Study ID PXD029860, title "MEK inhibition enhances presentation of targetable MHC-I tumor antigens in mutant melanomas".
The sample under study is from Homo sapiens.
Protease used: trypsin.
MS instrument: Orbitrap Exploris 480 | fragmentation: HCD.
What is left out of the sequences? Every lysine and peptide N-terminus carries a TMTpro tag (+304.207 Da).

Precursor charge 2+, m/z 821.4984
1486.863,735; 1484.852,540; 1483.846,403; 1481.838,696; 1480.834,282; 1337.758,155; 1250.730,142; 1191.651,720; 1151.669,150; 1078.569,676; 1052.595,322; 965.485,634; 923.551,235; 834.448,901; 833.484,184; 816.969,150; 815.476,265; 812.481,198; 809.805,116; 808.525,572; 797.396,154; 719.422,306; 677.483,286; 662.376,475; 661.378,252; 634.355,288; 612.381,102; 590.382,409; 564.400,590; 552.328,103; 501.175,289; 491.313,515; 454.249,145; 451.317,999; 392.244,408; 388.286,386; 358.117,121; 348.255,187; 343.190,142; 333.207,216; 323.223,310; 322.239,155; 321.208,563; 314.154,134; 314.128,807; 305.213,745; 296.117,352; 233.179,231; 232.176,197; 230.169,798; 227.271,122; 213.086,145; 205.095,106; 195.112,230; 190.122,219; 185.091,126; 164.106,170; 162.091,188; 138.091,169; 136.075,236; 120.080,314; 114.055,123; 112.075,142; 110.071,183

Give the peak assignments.
451.317 is y1, 834.448 is b5, 305.213 is cleaved tag, 1191.651 is b8, 1078.569 is b7, 965.485 is b6, 564.400 is y2, 808.525 is y4, 491.313 is b2, 590.382 is b3, 392.244 is b1, 1052.595 is y6, 719.422 is b4, 677.483 is y3, 923.551 is y5, 812.481 is parent-H2O 2+, 1151.669 is y7, 1250.730 is y8

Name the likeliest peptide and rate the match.
1) SVVEDMILK	probable

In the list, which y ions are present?
y1, y2, y3, y4, y5, y6, y7 and y8.